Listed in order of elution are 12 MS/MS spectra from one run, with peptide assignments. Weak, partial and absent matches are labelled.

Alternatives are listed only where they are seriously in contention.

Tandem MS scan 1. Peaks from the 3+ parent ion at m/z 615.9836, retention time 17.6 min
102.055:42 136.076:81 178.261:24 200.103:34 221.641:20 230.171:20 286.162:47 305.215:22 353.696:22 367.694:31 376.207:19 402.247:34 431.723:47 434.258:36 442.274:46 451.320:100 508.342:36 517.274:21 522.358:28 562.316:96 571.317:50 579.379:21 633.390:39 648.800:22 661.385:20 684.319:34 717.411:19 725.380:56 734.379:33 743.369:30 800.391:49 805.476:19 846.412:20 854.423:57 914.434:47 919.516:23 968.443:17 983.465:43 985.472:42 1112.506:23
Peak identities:
- 451.320: y1+
- 522.358: y2+
- 633.390: y3+
- 434.258: b1+
- 562.316: b2+
- 725.380: b3+
- 854.423: b4+
- 983.465: b5+
- 1112.506: b6+
- 717.411: y4-NH3+
- 102.055: imm. E
- 136.076: imm. Y
- 305.215: tag ion
Best hit: (+304.21)-EQYEEETE(-18.01)AK(+304.21)
Reliability: moderate
Could also be: (+304.21)-EQYEEET(-18.01)EAK(+304.21) [very low]
The site of the modification is ambiguous.

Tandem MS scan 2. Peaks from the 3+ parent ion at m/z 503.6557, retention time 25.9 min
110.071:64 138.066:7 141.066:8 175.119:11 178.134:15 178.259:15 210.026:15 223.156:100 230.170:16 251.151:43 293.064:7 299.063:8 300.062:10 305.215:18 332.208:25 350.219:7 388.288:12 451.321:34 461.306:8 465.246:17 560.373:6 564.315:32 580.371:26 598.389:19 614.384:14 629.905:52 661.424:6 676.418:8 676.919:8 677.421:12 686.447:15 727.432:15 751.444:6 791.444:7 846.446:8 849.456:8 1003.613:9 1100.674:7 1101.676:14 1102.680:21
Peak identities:
- 451.321: y1+
- 598.389: y2+
- 727.432: y3+
- 580.371: y4++
- 629.905: y5++
- 686.447: y6++
- 251.151: b2+
- 350.219: b3+
- 332.208: b3-H2O+
- 223.156: a2+
- 661.424: internal VK(+304.21)E
- 110.071: imm. H
- 305.215: tag ion
Best hit: HIVK(+304.21)EFK(+304.21)
Reliability: very high

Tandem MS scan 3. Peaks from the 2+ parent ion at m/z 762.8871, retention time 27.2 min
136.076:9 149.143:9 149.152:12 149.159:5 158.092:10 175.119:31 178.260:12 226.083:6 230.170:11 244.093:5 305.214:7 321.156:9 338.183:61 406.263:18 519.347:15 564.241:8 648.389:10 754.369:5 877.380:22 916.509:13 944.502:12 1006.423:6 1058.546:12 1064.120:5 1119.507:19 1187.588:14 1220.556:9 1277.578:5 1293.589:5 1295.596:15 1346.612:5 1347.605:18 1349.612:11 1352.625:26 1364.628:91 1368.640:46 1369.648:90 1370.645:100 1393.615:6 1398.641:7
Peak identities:
- 175.119: y1+
- 338.183: y2+
- 877.380: y7+
- 1006.423: y8+
- 1119.507: y9+
- 406.263: b1+
- 519.347: b2+
- 648.389: b3+
- 944.502: b6+
- 1058.546: b7+
- 1187.588: b8+
- 158.092: y1-NH3+
- 321.156: y2-NH3+
- 564.241: y4-NH3+
- 916.509: a6+
- 754.369: prec-NH3++
- 136.076: imm. Y
- 305.214: tag ion
Best hit: (+304.21)-TLED(-18.01)QANEYR
Reliability: high

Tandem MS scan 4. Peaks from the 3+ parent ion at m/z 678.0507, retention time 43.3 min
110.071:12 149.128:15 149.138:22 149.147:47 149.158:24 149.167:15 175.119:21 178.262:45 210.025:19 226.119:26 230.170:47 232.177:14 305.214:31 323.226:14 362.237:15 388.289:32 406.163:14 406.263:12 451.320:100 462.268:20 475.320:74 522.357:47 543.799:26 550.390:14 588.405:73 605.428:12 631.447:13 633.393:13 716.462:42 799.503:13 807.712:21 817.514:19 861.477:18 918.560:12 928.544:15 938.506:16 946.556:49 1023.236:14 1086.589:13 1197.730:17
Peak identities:
- 451.320: y1+
- 522.357: y2+
- 861.477: y5+
- 1086.589: y7+
- 543.799: y7++
- 362.237: b1+
- 475.320: b2+
- 588.405: b3+
- 716.462: b4+
- 817.514: b5+
- 946.556: b6+
- 633.393: y3-NH3+
- 799.503: b5-H2O+
- 928.544: b6-H2O+
- 918.560: a6+
- 226.119: internal PQ
- 305.214: tag ion
Best hit: (+304.21)-GLLQTEPQN(-17.03)NQAK(+304.21)
Reliability: very low
Could also be: (+304.21)-GLLQTEPQNN(-17.03)QAK(+304.21) [very low]; (+304.21)-GLLQTEPQNNQ(-17.03)AK(+304.21) [very low]
The site of the modification is ambiguous.

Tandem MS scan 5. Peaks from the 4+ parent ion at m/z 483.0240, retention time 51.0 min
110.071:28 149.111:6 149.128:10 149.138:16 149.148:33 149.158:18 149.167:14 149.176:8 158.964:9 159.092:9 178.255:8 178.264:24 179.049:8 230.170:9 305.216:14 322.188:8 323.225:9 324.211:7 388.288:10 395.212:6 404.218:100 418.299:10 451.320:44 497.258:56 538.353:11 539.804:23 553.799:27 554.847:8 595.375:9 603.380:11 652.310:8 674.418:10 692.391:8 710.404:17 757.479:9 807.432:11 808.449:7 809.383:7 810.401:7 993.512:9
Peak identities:
- 451.320: y1+
- 538.353: y2+
- 595.375: y3+
- 710.404: y4+
- 807.432: b5+
- 404.218: b5++
- 993.512: b6+
- 497.258: b6++
- 553.799: b7++
- 692.391: y4-H2O+
- 395.212: b5-H2O++
- 159.092: imm. W
- 305.216: tag ion
Best hit: (+304.21)-RSGSDWILN(+0.98)GSK(+304.21)
Reliability: high

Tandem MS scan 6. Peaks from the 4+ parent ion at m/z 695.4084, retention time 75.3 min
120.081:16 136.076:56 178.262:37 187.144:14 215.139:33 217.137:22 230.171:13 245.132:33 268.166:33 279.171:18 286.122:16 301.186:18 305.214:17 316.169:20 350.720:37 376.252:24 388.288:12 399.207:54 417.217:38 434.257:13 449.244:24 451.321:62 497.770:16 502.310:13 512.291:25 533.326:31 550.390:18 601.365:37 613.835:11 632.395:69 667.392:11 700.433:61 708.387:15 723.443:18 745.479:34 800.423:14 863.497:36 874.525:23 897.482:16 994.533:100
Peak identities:
- 451.321: y1+
- 550.390: y2+
- 723.443: y6++
- 434.257: b1+
- 533.326: b2+
- 632.395: b3+
- 745.479: b4+
- 874.525: b5+
- 120.081: imm. F
- 305.214: tag ion
Best hit: (+304.21)-EVVLEEGTTAFK(+304.21)NW(+15.99)VK(+304.21)
Reliability: low

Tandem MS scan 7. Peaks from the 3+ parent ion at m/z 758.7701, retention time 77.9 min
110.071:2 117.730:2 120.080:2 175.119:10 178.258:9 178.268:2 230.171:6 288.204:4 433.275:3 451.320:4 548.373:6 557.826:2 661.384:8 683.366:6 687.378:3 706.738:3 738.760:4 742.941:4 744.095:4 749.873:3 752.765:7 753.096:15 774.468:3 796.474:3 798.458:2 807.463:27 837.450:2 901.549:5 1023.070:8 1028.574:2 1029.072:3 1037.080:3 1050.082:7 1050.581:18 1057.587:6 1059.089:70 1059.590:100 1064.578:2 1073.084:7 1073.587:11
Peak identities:
- 175.119: y1+
- 901.549: y8+
- 742.941: y10++
- 807.463: y11++
- 433.275: b1+
- 661.384: b3+
- 687.378: b6++
- 798.458: y11-H2O++
- 752.765: prec-H2O+++
- 753.096: prec-NH3+++
Best hit: (+304.21)-QLDEK(+304.21)EALISQLTR + a sodium ion in place of a proton (+21.982 Da) (site open)
Reliability: low

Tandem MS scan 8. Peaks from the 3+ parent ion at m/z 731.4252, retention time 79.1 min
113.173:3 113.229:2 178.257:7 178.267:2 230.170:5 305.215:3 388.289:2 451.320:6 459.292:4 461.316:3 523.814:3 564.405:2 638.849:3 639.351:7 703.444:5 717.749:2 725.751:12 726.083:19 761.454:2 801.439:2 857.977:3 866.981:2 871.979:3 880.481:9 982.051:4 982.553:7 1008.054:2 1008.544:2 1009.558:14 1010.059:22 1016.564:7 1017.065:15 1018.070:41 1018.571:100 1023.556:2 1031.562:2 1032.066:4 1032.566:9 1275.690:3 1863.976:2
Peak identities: nothing assigned
Best hit: none found

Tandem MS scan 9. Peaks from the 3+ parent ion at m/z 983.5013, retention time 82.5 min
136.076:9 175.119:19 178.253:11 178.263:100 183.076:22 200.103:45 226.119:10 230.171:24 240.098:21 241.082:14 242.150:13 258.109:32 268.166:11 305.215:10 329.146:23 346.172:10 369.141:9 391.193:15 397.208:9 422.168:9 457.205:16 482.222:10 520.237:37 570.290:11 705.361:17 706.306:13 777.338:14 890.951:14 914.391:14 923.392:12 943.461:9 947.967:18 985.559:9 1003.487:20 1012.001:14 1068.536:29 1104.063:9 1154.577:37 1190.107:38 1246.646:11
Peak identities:
- 175.119: y1+
- 391.193: y3+
- 520.237: y4+
- 706.306: y6+
- 777.338: y7+
- 705.361: y10++
- 890.951: y13++
- 947.967: y14++
- 1012.001: y15++
- 1068.536: y16++
- 1104.063: y17++
- 1154.577: y18++
- 1190.107: y19++
- 1246.646: y20++
- 200.103: b2+
- 329.146: b3+
- 457.205: b4+
- 570.290: b5+
- 1003.487: y15-NH3++
- 183.076: b2-NH3+
- 240.098: internal QE-H2O
- 242.150: internal QL
- 258.109: internal QE
- 305.215: tag ion
Best hit: AQEQLATALQNLEEAEK(+304.21)AADESER
Reliability: very high

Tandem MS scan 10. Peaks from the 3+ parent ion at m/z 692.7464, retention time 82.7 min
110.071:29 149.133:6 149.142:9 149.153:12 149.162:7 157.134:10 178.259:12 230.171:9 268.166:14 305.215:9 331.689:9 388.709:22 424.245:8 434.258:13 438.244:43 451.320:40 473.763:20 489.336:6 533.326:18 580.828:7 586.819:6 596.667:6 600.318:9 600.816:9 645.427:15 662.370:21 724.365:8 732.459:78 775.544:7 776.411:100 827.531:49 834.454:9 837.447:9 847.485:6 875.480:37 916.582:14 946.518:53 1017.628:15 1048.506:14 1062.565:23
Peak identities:
- 451.320: y1+
- 732.459: y4+
- 916.582: y6+
- 1017.628: y7+
- 434.258: b1+
- 533.326: b2+
- 662.370: b3+
- 776.411: b4+
- 875.480: b5+
- 946.518: b6+
- 827.531: y5-H2O+
- 847.485: a5+
- 305.215: tag ion
Best hit: (+304.21)-EVENVAITALE(-18.01)GLK(+304.21)
Reliability: high

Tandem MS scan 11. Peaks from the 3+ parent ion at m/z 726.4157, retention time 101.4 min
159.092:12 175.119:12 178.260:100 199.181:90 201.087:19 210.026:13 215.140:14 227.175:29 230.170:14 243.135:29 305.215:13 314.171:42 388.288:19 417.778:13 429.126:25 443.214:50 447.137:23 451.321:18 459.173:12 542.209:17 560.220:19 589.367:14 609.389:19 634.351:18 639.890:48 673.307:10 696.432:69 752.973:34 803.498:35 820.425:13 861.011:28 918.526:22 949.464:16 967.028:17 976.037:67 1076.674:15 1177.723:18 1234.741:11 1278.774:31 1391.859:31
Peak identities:
- 175.119: y1+
- 417.778: y4++
- 1076.674: y6+
- 1177.723: y7+
- 589.367: y7++
- 1278.774: y8+
- 639.890: y8++
- 1391.859: y9+
- 696.432: y9++
- 752.973: y10++
- 803.498: y11++
- 861.011: y12++
- 918.526: y13++
- 976.037: y14++
- 227.175: b2+
- 673.307: b6+
- 967.028: y14-H2O++
- 199.181: a2+
- 215.140: internal TI
- 243.135: internal LE
- 447.137: internal DDDT
- 459.173: internal LDDD
- 305.215: tag ion
Best hit: ILDDDTIITTLENLK(+304.21)R
Reliability: very high

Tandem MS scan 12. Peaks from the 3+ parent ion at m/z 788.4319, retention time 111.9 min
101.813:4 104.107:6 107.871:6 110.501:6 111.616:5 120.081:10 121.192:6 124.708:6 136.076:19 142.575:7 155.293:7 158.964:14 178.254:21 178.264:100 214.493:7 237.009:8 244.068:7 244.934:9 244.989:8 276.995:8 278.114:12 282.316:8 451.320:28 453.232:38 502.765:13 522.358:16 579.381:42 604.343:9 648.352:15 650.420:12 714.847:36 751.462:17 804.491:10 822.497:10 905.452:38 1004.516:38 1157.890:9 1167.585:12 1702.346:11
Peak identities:
- 451.320: y1+
- 522.358: y2+
- 579.381: y3+
- 650.420: y4+
- 751.462: y5+
- 822.497: y6+
- 648.352: b3+
- 905.452: b5+
- 1004.516: b6+
- 1167.585: b7+
- 804.491: y6-H2O+
- 278.114: internal YN
- 120.081: imm. F
- 136.076: imm. Y
Best hit: (+304.21)-DIN(+0.98)QEVYNFLATAGAK(+304.21)
Reliability: high

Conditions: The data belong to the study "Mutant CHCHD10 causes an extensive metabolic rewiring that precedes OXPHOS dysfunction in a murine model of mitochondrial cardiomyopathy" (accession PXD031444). The sample was prepared from Mus musculus. Recorded for this sample: material: heart. Proteolytic enzyme: trypsin. MS2 spectra: HCD, acquired on Orbitrap Fusion Lumos.